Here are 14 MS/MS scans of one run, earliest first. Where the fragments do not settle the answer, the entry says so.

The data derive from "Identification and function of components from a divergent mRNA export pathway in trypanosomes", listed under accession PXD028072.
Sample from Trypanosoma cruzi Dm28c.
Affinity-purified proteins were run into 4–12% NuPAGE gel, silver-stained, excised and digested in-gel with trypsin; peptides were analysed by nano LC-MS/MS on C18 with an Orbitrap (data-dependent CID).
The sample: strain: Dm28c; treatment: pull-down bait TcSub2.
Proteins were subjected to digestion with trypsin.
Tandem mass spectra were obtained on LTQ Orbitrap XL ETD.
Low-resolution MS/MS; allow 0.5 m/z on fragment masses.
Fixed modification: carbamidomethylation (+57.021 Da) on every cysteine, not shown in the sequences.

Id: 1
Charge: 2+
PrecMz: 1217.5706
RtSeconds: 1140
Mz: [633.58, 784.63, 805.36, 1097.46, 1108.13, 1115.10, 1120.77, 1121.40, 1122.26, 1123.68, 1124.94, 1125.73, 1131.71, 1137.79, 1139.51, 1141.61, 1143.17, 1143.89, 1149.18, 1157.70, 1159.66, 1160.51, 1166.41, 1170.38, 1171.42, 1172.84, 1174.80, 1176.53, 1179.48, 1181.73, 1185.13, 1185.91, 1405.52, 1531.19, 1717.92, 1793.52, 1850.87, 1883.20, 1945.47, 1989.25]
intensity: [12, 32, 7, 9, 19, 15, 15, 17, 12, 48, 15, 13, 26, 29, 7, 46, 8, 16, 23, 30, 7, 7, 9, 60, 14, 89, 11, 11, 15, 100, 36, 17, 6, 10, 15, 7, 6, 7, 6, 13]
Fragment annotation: nothing assigned
Peptide call: no reliable match
Observed mass: 2433.127 Da

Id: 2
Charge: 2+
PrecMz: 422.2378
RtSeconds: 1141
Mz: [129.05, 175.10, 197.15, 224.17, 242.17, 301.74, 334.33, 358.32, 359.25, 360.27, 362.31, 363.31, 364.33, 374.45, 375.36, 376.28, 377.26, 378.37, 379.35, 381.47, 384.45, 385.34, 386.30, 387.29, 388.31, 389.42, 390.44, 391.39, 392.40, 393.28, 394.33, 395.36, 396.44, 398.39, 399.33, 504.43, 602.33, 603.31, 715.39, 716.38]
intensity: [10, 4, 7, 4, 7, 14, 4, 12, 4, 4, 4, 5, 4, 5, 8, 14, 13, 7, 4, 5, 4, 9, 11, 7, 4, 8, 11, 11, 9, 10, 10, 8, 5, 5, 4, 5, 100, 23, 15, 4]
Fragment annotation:
m/z 175.10: y1 +R
m/z 602.33: y5
m/z 301.74: y5++
m/z 715.39: y6 +L
m/z 358.32: y6++
m/z 242.17: b2 +KL
m/z 224.17: b2-H2O
m/z 603.31: y5 iso1
m/z 716.38: y6 iso1
Peptide call: KLPNSER [0.55]
Observed mass: 842.461 Da

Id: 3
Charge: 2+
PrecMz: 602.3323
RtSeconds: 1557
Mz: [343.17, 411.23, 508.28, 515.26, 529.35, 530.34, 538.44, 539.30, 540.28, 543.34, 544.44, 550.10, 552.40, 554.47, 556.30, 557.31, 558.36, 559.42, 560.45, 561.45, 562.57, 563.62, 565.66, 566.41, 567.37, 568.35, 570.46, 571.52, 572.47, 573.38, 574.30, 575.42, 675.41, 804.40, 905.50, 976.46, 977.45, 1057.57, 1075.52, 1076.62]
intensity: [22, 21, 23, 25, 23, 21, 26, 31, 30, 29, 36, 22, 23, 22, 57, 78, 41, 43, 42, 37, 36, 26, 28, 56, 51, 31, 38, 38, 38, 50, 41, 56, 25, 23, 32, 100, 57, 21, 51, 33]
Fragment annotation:
m/z 675.41: y7
m/z 804.40: y8 +E
m/z 905.50: y9 +T
m/z 976.46: y10 +A
m/z 1075.52: y11 +V
m/z 538.44: y11++
m/z 529.35: b5
m/z 1057.57: b11
m/z 543.34: y6-NH3
m/z 977.45: y10 iso1
m/z 1076.62: y11 iso1
Peptide call: KVATEDAATGIK [0.99]
Theoretical neutral mass: 1202.6507 Da
Share of listed intensity explained: 28%
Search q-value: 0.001
Observed mass: 1202.650 Da

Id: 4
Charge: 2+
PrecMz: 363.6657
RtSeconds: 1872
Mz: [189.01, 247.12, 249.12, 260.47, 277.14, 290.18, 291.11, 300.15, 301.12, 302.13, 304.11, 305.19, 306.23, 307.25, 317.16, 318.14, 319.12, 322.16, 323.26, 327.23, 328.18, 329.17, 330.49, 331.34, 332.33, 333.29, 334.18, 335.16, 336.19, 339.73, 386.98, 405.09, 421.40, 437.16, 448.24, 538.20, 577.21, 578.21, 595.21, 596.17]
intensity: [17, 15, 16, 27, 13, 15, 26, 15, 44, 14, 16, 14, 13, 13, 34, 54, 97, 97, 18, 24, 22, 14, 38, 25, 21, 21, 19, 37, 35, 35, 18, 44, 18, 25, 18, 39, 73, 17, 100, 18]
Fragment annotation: nothing assigned
Peptide call: unknown
Observed mass: 725.317 Da

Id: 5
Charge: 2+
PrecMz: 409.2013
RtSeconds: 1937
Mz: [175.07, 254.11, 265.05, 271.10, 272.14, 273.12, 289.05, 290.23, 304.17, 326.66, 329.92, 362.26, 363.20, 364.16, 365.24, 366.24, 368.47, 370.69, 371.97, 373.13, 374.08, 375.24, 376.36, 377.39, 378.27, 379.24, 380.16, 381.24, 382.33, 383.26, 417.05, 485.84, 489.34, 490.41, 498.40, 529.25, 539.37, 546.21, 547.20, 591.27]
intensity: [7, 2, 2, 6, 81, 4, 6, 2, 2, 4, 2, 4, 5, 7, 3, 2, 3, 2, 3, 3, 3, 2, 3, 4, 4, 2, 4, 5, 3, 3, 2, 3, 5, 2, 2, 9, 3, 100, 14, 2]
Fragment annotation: nothing assigned
Peptide call: none found
Observed mass: 816.388 Da

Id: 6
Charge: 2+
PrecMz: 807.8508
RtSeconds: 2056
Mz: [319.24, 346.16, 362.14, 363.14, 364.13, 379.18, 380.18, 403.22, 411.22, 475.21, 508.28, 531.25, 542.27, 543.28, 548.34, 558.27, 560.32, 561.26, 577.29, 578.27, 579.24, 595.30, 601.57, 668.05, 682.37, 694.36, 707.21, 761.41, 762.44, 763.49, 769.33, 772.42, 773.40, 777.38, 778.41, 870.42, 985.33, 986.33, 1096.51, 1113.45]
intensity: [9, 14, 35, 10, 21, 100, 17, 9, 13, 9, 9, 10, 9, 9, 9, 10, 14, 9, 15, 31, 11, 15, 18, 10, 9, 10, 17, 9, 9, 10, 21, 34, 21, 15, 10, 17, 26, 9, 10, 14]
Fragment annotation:
m/z 682.37: y6
m/z 769.33: y7 +S
m/z 870.42: y8 +T
m/z 985.33: y9 +D
m/z 1113.45: y10 +Q
m/z 364.13: y3-NH3
m/z 1096.51: y10-NH3
m/z 346.16: a3
m/z 986.33: y9 iso1
Peptide call: LMEQQDTSDADYAK [0.90]
Theoretical neutral mass: 1613.6879 Da
Share of listed intensity explained: 22%
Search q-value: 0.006
Observed mass: 1613.687 Da

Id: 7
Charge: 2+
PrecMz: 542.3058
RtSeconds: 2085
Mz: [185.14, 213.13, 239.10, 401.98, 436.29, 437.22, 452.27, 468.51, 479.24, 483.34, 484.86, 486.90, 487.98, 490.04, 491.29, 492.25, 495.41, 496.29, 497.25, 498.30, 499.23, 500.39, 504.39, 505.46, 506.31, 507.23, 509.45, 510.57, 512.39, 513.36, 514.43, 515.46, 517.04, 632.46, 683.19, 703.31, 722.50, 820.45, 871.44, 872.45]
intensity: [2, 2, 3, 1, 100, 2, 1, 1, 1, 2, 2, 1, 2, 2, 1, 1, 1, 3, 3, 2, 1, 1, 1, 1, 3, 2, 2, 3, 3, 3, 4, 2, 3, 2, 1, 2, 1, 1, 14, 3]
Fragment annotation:
m/z 871.44: y9
m/z 436.29: y9++
m/z 213.13: b2 +LV
m/z 872.45: y9 iso1
Peptide call: LVPAADSSPVK [0.85]
Theoretical neutral mass: 1082.5972 Da
Share of listed intensity explained: 63%
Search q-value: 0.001
Observed mass: 1082.597 Da

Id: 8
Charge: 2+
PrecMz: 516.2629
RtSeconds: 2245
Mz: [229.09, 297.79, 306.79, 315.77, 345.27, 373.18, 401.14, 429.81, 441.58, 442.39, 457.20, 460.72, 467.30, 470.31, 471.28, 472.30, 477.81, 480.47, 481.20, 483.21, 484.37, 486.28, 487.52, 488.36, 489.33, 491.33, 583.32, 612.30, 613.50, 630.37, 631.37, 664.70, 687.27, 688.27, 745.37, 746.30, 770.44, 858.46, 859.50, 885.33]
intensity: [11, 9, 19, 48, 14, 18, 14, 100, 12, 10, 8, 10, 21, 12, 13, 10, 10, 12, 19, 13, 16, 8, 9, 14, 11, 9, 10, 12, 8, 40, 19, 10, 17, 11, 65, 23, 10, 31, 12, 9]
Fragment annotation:
m/z 345.27: y3 +PTK
m/z 630.37: y5 +ER
m/z 315.77: y5++
m/z 745.37: y6 +D
m/z 373.18: y6++
m/z 858.46: y7 +L
m/z 429.81: y7++
m/z 687.27: b5
m/z 885.33: b7 +PT
m/z 612.30: y5-H2O
m/z 631.37: y5 iso1
m/z 746.30: y6 iso1
m/z 859.50: y7 iso1
Peptide call: (ac)-MLDERPTK [0.85]
Theoretical neutral mass: 1030.5117 Da
Share of listed intensity explained: 56%
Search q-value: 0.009
Observed mass: 1030.511 Da

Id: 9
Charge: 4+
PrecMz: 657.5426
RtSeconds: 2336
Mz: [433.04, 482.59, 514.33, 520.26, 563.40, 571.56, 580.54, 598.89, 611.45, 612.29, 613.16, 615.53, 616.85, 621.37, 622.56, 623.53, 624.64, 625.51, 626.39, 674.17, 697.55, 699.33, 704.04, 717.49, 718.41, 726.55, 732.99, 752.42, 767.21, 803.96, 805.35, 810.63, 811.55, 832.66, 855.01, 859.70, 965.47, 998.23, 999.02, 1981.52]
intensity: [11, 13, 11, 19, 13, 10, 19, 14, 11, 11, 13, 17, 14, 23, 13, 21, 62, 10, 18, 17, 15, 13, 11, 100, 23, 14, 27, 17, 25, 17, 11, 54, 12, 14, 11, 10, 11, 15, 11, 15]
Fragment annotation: nothing assigned
Peptide call: not identified
Observed mass: 2626.141 Da

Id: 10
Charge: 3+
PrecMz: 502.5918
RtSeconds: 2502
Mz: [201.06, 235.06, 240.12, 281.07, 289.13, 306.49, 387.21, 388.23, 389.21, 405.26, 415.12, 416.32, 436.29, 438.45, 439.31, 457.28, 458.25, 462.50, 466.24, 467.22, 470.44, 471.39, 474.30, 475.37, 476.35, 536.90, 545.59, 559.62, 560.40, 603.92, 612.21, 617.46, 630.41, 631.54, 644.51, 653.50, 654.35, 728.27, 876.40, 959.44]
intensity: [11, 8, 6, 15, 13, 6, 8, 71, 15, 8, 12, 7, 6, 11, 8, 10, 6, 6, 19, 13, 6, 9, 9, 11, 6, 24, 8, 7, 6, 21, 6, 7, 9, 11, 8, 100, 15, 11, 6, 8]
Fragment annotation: nothing assigned
Peptide call: unidentified
Observed mass: 1504.754 Da

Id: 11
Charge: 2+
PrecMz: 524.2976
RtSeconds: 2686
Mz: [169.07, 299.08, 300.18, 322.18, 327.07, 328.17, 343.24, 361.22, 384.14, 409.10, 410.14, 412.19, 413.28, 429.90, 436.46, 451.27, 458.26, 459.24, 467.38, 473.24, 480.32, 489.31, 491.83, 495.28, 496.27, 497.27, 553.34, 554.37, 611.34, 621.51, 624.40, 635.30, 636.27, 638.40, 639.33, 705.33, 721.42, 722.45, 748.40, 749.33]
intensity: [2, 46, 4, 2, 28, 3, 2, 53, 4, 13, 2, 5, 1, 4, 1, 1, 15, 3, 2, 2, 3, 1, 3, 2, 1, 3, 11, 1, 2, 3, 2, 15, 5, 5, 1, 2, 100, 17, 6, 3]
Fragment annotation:
m/z 553.34: y5
m/z 624.40: y6 +A
m/z 721.42: y7 +P
m/z 361.22: y7++
m/z 327.07: b2 +YY
m/z 299.08: a2
m/z 554.37: y5 iso1
m/z 722.45: y7 iso1
Peptide call: YYPAPIPVK [0.70]
Observed mass: 1046.581 Da

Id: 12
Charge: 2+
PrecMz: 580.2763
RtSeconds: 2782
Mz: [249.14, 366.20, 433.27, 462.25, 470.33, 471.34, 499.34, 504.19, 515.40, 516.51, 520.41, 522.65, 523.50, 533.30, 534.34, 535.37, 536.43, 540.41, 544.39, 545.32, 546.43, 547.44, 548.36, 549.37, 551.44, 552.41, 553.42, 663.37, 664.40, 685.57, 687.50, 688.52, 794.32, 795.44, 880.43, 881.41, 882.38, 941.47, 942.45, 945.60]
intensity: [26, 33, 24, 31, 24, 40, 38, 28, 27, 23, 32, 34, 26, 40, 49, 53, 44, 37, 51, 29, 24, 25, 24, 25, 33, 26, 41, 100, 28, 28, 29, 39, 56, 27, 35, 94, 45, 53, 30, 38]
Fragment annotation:
m/z 433.27: y4
m/z 663.37: y6 +TE
m/z 794.32: y7 +M
m/z 941.47: y8 +F
m/z 471.34: y8++
m/z 366.20: b3 +FAF
m/z 664.40: y6 iso1
m/z 795.44: y7 iso1
m/z 942.45: y8 iso1
Peptide call: FAFMTEANTK [0.85]
Theoretical neutral mass: 1158.5379 Da
Share of listed intensity explained: 26%
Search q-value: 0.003
Observed mass: 1158.538 Da

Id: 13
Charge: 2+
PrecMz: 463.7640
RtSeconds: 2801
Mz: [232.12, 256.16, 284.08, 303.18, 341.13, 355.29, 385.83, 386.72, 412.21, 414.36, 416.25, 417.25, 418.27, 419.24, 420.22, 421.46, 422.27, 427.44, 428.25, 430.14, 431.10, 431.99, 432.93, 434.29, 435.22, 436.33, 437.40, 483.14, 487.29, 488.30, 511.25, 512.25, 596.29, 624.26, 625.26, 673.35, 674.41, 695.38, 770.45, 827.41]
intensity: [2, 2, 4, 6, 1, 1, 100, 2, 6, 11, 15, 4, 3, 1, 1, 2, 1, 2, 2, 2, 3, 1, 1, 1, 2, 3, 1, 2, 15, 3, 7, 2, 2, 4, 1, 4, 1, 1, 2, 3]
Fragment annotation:
m/z 232.12: y2 +GR
m/z 303.18: y3 +A
m/z 416.25: y4 +I
m/z 487.29: y5 +A
m/z 673.35: y6 +W
m/z 770.45: y7 +P
m/z 385.83: y7++
m/z 827.41: y8 +G
m/z 414.36: y8++
m/z 511.25: b5
m/z 624.26: b6 +I
m/z 412.21: a4
m/z 417.25: y4 iso1
m/z 488.30: y5 iso1
m/z 512.25: b5 iso1
m/z 625.26: b6 iso1
m/z 674.41: y6 iso1
Peptide call: VGPWAIAGR [0.99]
Theoretical neutral mass: 925.5134 Da
Share of listed intensity explained: 82%
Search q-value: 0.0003
Observed mass: 925.513 Da

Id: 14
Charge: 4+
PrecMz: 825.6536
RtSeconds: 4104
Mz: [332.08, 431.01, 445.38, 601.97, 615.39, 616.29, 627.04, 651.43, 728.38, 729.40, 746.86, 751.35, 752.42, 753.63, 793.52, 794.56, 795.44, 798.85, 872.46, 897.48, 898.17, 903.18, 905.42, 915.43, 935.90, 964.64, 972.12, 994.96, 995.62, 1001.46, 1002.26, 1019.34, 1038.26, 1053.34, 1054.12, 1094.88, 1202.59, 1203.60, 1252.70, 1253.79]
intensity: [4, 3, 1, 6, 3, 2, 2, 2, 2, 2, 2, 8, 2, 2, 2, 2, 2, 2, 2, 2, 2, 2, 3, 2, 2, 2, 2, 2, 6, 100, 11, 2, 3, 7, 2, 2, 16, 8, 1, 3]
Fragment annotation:
m/z 751.35: y20+++
m/z 1053.34: y29+++
m/z 798.85: b16++
m/z 1001.46: b20++ or y27+++
Peptide call: AAGVPVDPSRVDALFTEFAGKDFDTVCTEGK [0.65]
Observed mass: 3298.585 Da